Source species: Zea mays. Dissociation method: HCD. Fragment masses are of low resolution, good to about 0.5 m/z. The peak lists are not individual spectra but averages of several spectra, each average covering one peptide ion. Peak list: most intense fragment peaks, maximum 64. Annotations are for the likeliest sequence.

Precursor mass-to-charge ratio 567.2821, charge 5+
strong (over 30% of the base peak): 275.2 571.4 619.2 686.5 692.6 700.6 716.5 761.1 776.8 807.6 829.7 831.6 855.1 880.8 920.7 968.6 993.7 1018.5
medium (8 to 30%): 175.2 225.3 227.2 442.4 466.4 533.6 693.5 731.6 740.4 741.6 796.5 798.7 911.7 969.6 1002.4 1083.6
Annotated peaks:
- y8, 831.6
- y9 +H, 968.6
- y10 +D, 1083.6
- y12^2+ +HY, 692.6
- y13^2+ +H, 761.1
- y14^2+ +H, 829.7
- y17^2+ +LNT, 993.7
- y18^3+ +I, 700.6
- b5, 571.4
- b2-H2O, 225.3
- a4, 442.4
- b6-H2O or b12-H2O^2+, 716.5
- y9 iso1, 969.6
Best hit: NQNLTYILNTHHHYDHTGGNLELK (0.90)
Modified residues: none | Bond coverage: 9 of 23